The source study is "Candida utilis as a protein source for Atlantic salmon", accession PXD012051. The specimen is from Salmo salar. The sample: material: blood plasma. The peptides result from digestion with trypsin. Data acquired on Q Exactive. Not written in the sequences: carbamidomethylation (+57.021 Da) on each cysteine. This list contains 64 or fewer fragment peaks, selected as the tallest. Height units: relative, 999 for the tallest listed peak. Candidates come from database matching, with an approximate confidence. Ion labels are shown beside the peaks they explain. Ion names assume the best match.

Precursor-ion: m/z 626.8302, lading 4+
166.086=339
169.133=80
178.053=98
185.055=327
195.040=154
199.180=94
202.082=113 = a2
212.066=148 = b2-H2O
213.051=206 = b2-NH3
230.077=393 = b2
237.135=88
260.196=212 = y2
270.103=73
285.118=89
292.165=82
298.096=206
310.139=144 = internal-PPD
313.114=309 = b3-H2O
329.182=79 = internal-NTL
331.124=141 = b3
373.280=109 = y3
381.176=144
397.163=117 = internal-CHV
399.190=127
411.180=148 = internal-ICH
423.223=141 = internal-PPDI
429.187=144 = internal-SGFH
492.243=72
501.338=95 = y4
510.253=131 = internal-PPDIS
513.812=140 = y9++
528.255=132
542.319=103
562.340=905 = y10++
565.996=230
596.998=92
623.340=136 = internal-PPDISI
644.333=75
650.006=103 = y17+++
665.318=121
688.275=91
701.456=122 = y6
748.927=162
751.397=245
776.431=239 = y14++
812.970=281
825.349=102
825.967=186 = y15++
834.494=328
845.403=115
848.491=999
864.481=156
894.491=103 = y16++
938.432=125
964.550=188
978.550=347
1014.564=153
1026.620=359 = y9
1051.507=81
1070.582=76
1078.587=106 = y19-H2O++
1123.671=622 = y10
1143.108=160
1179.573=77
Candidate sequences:
#1 DNTLICHVSGFHPPDISIQLLK (0.99)
Chemical formula: C112H178N30O33S
Precursor mass error: +0.9 ppm
Intensity explained: 47%
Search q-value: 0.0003